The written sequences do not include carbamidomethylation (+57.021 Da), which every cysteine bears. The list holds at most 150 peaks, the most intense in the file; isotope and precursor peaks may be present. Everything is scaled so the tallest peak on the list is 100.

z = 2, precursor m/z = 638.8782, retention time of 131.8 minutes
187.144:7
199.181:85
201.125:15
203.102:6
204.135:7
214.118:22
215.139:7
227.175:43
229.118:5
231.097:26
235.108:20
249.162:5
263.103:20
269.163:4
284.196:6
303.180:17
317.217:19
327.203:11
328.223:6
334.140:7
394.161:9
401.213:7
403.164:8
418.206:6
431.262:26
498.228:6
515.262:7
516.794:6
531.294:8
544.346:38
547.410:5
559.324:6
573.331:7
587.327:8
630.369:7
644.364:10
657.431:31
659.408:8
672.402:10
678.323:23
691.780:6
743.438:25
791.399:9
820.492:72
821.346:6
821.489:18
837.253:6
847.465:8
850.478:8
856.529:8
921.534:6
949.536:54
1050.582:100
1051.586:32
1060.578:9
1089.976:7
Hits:
- LLTQ(+0.98)YILNLGK (confidence 0.99)
PTMs: deamidation on Q4
Elemental formula: C60H101N13O17
Error: -1.6 ppm
Bonds covered: 8 of 10
Protein: AP-3 complex subunit beta-1 (AP3B1, O00203)
Protein's organism: Homo sapiens
Observed mass: 1275.742 Da
Order taken from the database: G10-K11
Peak annotations: 187.144 -> int. LT-CO, 199.181 -> a2, 203.102 -> int. TQ(+0.98)-CO, 204.135 -> y2, 215.139 -> int. LT, 227.175 -> b2, 231.097 -> int. TQ(+0.98), 317.217 -> y3, 328.223 -> b3, 394.161 -> int. TQ(+0.98)Y, 431.262 -> y4, 516.794 -> y9-H2O++, 544.346 -> y5, 573.331 -> y10-H2O++, 630.369 -> p-NH3++, 657.431 -> y6, 820.492 -> y7, 821.489 -> y7 13C, 949.536 -> y8, 1050.582 -> y9, 1051.586 -> y9 13C

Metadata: Sample from Homo sapiens. Sample details: run type: fraction series; material: cell lysate tryptic digest; method: 2D SCX-RP UHPLC-MS/MS, long gradients; fraction: SCX 20 mM salt step. The digest was prepared with trypsin. Ion dissociation was performed by HCD.